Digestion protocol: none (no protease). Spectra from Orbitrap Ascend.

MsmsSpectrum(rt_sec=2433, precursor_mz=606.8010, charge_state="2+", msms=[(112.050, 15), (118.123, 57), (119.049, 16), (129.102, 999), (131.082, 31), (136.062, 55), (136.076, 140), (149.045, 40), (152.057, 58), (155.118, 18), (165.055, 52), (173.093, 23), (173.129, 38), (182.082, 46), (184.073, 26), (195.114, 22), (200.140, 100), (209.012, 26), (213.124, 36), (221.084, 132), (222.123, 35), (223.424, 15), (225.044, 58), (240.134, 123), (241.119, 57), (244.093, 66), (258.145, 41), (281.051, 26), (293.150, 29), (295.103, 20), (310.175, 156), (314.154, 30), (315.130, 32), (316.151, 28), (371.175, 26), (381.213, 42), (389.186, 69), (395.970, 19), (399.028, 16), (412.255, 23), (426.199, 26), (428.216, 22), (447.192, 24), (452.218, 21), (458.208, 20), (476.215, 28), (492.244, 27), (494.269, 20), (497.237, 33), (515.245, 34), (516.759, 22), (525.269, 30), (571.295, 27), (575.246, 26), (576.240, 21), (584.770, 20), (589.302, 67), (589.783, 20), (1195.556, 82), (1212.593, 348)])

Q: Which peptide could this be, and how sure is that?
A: KEMSIDQAKY (0.99)

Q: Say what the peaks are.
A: [(136.076, "Y immonium"), (182.082, "y1"), (240.134, "b2-H2O"), (241.119, "b2-NH3"), (258.145, "b2"), (293.150, "y2-NH3"), (310.175, "y2"), (315.130, "internal DQA"), (316.151, "internal SID"), (371.175, "b3-H2O"), (381.213, "y3"), (389.186, "b3"), (428.216, "internal IDQA"), (447.192, "internal MSID"), (452.218, "b8++"), (458.208, "b4-H2O"), (476.215, "b4"), (492.244, "y4-NH3"), (571.295, "b5-H2O"), (589.302, "b5"), (1212.593, "parent")]

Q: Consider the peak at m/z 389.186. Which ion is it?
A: That peak, m/z 389.186, is b3: the first 3 residues (KEM), charge 1+.

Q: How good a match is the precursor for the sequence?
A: theoretical_mz=606.8001; error=+1.5 ppm.

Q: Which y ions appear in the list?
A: y1, y2 and y3.

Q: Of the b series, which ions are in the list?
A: b2, b3, b4, b5 and b8.